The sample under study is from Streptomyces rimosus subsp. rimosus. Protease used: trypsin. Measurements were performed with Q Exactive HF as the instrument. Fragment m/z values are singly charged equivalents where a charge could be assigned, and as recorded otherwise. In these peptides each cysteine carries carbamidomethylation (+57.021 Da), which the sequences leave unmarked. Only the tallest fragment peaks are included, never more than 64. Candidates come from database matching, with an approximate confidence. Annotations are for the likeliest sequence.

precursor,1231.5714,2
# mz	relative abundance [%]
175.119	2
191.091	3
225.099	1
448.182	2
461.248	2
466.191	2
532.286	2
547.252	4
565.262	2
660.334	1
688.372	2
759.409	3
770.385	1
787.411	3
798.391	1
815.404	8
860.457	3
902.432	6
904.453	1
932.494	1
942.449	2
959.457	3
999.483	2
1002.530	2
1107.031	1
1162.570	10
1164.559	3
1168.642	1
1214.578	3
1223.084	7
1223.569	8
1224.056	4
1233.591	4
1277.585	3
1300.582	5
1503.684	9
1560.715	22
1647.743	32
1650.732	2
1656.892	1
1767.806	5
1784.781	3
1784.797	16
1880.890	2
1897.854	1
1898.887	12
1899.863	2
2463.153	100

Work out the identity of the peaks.
- 175.119: y1
- 461.248: y5
- 532.286: y6
- 688.372: y8
- 759.409: y9
- 860.457: y10
- 1002.530: y12
- 1162.570: y13
- 1277.585: y14
- 1503.684: y16
- 1560.715: y17
- 1647.743: y18
- 1784.797: y19
- 466.191: b4
- 565.262: b5
- 815.404: b7
- 902.432: b8
- 959.457: b9
- 1300.582: b12
- 448.182: b4-H2O
- 547.252: b5-H2O
- 660.334: b6-H2O
- 787.411: a7
- 225.099: internal HS

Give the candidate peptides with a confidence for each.
YSNTVLHSGPEDCAATAGVAGAGTR, 0.99

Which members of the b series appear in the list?
b4, b5, b7, b8, b9 and b12.

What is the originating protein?
Acetolactate synthase (ilvB2, A0ABY3YXL5), residues 518 to 542.